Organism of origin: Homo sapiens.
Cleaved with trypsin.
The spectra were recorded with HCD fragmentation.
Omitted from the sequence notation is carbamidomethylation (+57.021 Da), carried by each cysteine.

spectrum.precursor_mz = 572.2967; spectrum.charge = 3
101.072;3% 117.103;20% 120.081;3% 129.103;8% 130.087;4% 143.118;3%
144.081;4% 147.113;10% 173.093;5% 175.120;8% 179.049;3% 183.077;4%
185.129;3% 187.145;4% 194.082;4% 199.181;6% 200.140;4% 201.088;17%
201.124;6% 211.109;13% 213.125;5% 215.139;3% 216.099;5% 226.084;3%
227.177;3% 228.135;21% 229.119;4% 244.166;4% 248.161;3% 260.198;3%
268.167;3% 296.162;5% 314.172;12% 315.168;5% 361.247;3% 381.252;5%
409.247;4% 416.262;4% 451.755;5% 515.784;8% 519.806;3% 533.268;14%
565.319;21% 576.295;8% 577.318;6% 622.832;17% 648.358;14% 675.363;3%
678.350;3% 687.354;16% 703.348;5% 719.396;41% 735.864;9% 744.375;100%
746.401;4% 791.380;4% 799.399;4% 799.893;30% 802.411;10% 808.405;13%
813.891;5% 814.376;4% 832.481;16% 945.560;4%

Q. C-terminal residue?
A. Arginine [R].

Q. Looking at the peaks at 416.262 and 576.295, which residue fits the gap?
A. For a gap of 160.033, the match is cysteine (C) with carbamidomethylation, with residue mass 160.031.

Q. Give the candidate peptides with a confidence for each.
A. VQNEDVQRAVCGALR (99%)

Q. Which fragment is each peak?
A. 101.072 = imm Q; 175.120 = y1; 185.129 = internal AL; 200.140 = a2; 211.109 = b2-NH3; 228.135 = b2; 416.262 = y4; 451.755 = y8²⁺; 515.784 = y9²⁺; 565.319 = y10²⁺; 576.295 = y5; 622.832 = y11²⁺; 675.363 = y6; 678.350 = y12-H2O²⁺; 687.354 = y12²⁺; 735.864 = y13-NH3²⁺; 744.375 = y13²⁺; 746.401 = y7; 799.399 = y14-H2O²⁺; 799.893 = y14-NH3²⁺; 808.405 = y14²⁺

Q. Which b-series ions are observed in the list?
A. b2.

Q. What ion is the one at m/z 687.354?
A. m/z 687.354 is due to y12²⁺, that is, the last 12 residues (EDVQRAVCGALR), charge 2+.